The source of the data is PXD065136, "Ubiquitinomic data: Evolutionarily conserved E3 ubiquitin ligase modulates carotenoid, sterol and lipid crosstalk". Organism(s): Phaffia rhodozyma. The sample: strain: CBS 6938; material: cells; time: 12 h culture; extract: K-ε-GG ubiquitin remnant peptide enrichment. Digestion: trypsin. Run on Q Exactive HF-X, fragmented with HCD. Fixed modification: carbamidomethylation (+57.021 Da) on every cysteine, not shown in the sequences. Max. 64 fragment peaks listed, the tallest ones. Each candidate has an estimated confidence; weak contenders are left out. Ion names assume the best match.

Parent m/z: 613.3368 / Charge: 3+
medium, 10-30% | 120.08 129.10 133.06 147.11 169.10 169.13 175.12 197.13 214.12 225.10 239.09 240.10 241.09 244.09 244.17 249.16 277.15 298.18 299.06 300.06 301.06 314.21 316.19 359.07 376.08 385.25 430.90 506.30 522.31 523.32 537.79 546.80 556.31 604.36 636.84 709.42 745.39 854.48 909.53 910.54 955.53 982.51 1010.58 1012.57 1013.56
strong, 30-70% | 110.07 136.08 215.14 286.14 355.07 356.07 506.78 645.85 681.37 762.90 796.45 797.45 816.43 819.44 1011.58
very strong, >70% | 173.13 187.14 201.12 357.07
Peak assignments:
* 110.07 = H immonium
* 136.08 = Y immonium
* 173.13 = a2
* 175.12 = y1
* 201.12 = b2
* 314.21 = b3
* 537.79 = y10-18^2
* 546.80 = y10^2
* 636.84 = y12-18^2
* 645.85 = y12^2
* 681.37 = y13^2
* 762.90 = y14^2
* 819.44 = y15^2
* 854.48 = y8
* 955.53 = y9
Candidates:
1) SLLYAPTHTSATVHLAR: 0.99
Mods: none
Molecular formula: C82H132N24O24
Calculated mass: 1836.9846 Da
Error: +2.1 ppm
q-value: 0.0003
Source protein: Tetratricopeptide repeat-containing domain (A0A0F7SI76)
Protein positions: 1113-1129
Observed mass: 1836.989 Da
Stretches of unproven order: S1-L2, P6-T7, S10-A16